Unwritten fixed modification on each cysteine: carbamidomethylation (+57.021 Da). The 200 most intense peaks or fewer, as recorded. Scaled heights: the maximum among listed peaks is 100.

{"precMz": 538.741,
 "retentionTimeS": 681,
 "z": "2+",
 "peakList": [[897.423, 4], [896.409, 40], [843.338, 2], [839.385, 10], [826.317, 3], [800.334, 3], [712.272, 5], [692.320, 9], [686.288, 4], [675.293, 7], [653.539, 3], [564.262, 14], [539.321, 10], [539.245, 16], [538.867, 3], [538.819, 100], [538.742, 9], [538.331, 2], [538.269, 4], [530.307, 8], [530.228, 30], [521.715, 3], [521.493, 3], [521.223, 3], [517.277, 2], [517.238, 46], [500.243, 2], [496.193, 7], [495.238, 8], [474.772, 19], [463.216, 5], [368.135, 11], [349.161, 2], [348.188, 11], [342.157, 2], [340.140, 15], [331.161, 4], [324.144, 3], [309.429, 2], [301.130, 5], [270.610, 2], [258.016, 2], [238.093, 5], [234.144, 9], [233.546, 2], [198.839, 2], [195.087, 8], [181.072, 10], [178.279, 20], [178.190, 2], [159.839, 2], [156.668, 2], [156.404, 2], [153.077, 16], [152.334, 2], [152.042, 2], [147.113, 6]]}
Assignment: (carb)-HGFQTDNSK
Posterior probability: 0.90
Could also be: none in contention
PTMs: carbamylation on the N-terminus; Elemental formula: C44H65N15O17; Monoisotopic mass: 1075.4683 Da; Backbone bonds with an ion: 8 of 8; Organism: Homo sapiens
Fragment assignments:
ion	m/z
y1+	147.113
a1+	153.077
b1+	181.072
y2+	234.144
b2+	238.093
y3-NH3+	331.161
y3+	348.188
y4+	463.216
b4-NH3+	496.193
precursor-NH3++	530.228
precursor++	538.742
y5+	564.262
y6-NH3+	675.293
y6+	692.320
b6-NH3+	712.272
b7-NH3+	826.317
y7+	839.385
b7+	843.338
y8+	896.409

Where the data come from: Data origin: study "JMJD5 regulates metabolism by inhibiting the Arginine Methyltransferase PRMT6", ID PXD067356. Species in the dataset: Homo sapiens and Mus musculus. Sample details: genotype: JMJD5 wild type. Protease: trypsin. Mass spectrometer: Orbitrap Fusion Lumos. Fragmentation method: HCD.